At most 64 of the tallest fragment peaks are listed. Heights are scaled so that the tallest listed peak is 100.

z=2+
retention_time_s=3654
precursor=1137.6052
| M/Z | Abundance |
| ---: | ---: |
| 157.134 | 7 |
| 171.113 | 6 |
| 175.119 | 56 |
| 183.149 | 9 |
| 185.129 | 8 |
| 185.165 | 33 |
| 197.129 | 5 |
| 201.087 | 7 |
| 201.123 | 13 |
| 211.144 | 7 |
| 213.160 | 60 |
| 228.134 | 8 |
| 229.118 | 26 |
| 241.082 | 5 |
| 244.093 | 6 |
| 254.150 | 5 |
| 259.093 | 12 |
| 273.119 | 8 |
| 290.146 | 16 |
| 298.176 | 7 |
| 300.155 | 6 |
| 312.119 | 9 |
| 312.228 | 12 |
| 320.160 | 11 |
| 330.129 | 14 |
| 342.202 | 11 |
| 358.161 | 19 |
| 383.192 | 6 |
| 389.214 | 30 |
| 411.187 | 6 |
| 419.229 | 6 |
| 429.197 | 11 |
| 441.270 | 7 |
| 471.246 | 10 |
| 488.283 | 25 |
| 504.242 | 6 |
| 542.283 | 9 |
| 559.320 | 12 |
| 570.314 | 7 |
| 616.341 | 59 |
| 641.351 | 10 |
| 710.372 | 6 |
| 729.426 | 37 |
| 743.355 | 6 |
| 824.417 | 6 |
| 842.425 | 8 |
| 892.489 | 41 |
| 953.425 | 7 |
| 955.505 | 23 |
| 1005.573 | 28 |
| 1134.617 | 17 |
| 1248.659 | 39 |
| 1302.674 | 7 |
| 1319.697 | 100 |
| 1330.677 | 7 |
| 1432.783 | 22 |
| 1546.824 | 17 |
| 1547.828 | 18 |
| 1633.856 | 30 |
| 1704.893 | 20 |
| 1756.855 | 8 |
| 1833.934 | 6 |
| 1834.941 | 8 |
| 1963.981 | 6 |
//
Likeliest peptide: VLVEEASNIANELYLGAVVDR
Chance of being right: 0.99
Formula: C100H164N26O34
Protein match: Succinate--CoA ligase [ADP-forming] subunit beta (sucC, B6EHV6)
Organism: Aliivibrio salmonicida
Measured neutral mass: 2273.196 Da
Fragment assignments: {"175.119": "y1", "290.146": "y2", "389.214": "y3", "488.283": "y4", "559.320": "y5", "616.341": "y6", "729.426": "y7", "892.489": "y8", "1005.573": "y9", "1134.617": "y10", "1248.659": "y11", "1319.697": "y12", "1432.783": "y13", "1546.824": "y14", "1633.856": "y15", "1704.893": "y16", "1833.934": "y17", "213.160": "b2", "312.228": "b3", "441.270": "b4", "570.314": "b5", "641.351": "b6", "842.425": "b8", "955.505": "b9", "273.119": "y2-NH3", "1302.674": "y12-NH3", "710.372": "b7-H2O", "824.417": "b8-H2O", "185.165": "a2", "157.134": "int IA-CO", "171.113": "int LG", "185.129": "int IA", "201.087": "int EA", "201.123": "int VE-CO", "228.134": "int NI", "229.118": "int VE", "241.082": "int EE-H2O", "244.093": "int NE", "259.093": "int EE", "312.119": "int EEA-H2O", "330.129": "int EEA", "342.202": "int LVE", "358.161": "int VEE", "429.197": "int VEEA", "471.246": "int LVEE", "1547.828": "y14 iso1", "1834.941": "y17 iso1"}

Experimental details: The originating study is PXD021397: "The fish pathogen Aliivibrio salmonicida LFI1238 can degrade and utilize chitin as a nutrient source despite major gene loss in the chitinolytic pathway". The sample is from Aliivibrio salmonicida LFI1238. Sample details: strain: LFI1238; medium: minimal medium with 1% beta-chitin as sole carbon source; time: mid-exponential phase. Digestion was done with trypsin. Spectra were acquired by HCD fragmentation; the instrument was Q Exactive.